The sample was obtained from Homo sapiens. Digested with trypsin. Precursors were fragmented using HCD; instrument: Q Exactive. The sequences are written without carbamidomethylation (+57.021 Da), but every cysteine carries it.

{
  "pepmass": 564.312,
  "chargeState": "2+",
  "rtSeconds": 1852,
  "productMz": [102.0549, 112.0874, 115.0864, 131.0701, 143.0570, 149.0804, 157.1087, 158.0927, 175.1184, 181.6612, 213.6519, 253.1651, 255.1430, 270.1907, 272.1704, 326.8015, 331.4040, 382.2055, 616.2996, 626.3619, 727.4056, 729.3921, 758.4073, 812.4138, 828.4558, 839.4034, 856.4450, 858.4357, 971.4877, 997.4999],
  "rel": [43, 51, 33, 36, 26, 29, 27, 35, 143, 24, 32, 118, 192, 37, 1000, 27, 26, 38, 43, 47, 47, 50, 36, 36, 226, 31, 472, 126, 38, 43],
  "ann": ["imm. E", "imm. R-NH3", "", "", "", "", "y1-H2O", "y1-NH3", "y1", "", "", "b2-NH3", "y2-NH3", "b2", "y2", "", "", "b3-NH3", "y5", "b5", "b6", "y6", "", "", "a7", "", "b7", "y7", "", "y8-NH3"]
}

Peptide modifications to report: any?
No.

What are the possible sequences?
LRELNTEPR (confident, 99%)

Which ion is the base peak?
The ion at m/z 272.1704 is y2, corresponding to the last 2 residues (PR), charge 1+.